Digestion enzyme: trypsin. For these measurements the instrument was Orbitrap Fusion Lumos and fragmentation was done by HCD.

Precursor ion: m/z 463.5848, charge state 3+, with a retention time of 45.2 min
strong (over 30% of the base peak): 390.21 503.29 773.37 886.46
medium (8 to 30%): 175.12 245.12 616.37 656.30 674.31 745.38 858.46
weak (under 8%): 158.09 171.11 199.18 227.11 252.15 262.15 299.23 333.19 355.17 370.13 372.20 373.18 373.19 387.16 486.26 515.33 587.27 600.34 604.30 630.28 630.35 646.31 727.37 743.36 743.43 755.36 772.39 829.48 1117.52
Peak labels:
- 175.12: y1 +R
- 262.15: y2 +S
- 333.19: y3 +A
- 390.21: y4 +G
- 503.29: y5 +I
- 252.15: y5++
- 616.37: y6 +L
- 387.16: b3 +DDR
- 587.27: b5 +VT
- 674.31: b6 +S
- 773.37: b7 +V
- 886.46: b8 +L
- 158.09: y1-NH3
- 245.12: y2-NH3
- 372.20: y4-H2O
- 373.18: y4-NH3
- 486.26: y5-NH3
- 370.13: b3-NH3
- 656.30: b6-H2O
- 755.36: b7-H2O
- 646.31: a6
- 745.38: a7
- 858.46: a8
- 171.11: internal-IG
Sequence: DDRVTSVLIGASR
Conf.: 0.99
Modified residues: none; Elemental formula: C57H101N19O21; Calculated monoisotopic mass: 1387.7419 Da; Backbone bonds with an ion: 9 of 12; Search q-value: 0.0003